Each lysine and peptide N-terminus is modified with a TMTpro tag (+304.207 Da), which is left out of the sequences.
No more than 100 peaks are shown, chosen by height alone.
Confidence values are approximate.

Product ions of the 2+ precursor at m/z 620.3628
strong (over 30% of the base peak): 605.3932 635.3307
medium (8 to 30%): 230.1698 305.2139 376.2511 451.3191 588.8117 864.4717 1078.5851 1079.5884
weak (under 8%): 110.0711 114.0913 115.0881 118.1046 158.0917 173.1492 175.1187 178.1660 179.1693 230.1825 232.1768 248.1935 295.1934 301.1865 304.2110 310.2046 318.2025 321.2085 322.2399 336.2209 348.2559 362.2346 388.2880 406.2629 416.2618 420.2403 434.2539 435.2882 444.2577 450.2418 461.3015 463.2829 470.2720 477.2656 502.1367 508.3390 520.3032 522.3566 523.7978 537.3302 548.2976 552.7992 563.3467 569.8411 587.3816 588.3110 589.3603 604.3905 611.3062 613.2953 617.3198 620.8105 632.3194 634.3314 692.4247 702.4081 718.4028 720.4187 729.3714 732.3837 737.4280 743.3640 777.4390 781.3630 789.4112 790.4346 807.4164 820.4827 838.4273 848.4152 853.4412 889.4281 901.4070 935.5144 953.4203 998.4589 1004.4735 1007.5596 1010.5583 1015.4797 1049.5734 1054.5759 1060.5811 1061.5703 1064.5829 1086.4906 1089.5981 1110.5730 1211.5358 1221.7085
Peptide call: ASGDPGK
Match confidence: 99%
Modifications: only the fixed ones
Formula: C41[13C]14H92N10[15N]4O17
Calculated mass: 1238.7116 Da
Backbone bonds with an ion: 6 of 6
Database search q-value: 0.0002
Protein match: Transcription factor Sp1 (Sp1, O89090)
Residues: 617-623
Organism: Mus musculus
Observed mass: 1238.711 Da
Order taken from the database: none
Peak annotations:
y(3) 605.3932
b(4) 635.3307
y(1) 451.3191
b(1) 376.2511
intact tag 305.2139
y(6) 864.4717
a(1) 348.2559
b(3) 520.3032
b(2) 463.2829
y(2) 508.3390
b(6) 789.4112
y(5) 777.4390
y(4) 720.4187
b(5) 732.3837
y(3)-H2O 587.3816
b(4)-H2O 617.3198
a(2) 435.2882
y(4)-H2O 702.4081

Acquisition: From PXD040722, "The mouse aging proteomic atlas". The sample under study is from Mus musculus. Sample conditions: strain: C57BL/6J; genotype: wild type; mixed in run: ages 6, 15, 24 and 30 months. Digested with trypsin. Data were collected on Orbitrap Fusion Lumos.